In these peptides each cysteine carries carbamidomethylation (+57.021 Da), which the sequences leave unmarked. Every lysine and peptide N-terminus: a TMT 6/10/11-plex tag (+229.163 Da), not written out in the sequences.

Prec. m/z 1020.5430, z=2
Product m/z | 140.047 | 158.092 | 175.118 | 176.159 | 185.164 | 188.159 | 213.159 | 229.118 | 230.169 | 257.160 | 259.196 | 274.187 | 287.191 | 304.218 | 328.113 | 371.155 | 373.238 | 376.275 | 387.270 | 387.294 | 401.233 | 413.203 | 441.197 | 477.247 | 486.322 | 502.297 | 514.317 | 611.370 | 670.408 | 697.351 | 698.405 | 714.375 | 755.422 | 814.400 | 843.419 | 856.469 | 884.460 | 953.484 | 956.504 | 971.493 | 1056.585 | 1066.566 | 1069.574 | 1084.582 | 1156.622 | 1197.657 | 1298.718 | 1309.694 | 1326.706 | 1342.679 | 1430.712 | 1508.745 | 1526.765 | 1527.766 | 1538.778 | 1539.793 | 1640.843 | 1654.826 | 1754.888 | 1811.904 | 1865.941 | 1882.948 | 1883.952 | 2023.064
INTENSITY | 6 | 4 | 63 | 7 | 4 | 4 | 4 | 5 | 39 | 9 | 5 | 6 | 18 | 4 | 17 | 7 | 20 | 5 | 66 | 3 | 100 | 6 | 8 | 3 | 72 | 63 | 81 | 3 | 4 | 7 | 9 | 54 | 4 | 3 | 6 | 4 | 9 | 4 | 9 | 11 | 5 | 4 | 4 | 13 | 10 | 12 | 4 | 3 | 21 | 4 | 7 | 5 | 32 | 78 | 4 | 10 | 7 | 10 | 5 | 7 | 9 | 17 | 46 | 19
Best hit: GNLPSGESLLEPDDIVR
Assignment confidence: 99%
Formula: C85[13C]4H147N22[15N]O31 | Precursor error: -1.1 ppm | Bonds covered: 15 of 16 | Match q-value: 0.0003 | Measured neutral mass: 2039.071 Da | Residues whose order the peaks leave open: P12-D13
Marked peaks: 158.092 (y(1)-17), 175.118 (y(1)), 185.164 (int(IV-28)), 213.159 (int(IV)), 229.118 (int(DI)), 230.169 (whole tag), 257.160 (y(2)-17), 259.196 (a(1)), 274.187 (y(2)), 287.191 (b(1)), 328.113 (int(PDD)), 371.155 (int(PSGE)), 373.238 (a(2)), 387.270 (y(3)), 401.233 (b(2)), 441.197 (int(PDDI)), 486.322 (a(3)), 502.297 (y(4)), 514.317 (b(3)), 611.370 (b(4)), 670.408 (a(5)), 697.351 (y(6)-17), 698.405 (b(5)), 714.375 (y(6)), 755.422 (b(6)), 843.419 (y(7)), 856.469 (a(7)), 884.460 (b(7)), 953.484 (b(8)-18), 956.504 (y(8)), 971.493 (b(8)), 1056.585 (a(9)), 1066.566 (b(9)-18), 1069.574 (y(9)), 1084.582 (b(9)), 1156.622 (y(10)), 1197.657 (b(10)), 1298.718 (a(11)), 1326.706 (b(11)), 1342.679 (y(12)), 1508.745 (y(14)-18), 1526.765 (y(14)), 1538.778 (b(13))

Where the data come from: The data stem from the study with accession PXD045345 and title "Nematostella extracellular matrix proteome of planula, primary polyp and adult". Source organism: Nematostella vectensis. Recorded for this sample: material: decellularized mesoglea (extracellular matrix). Protease for the digest: trypsin. Instrument of acquisition: Q Exactive.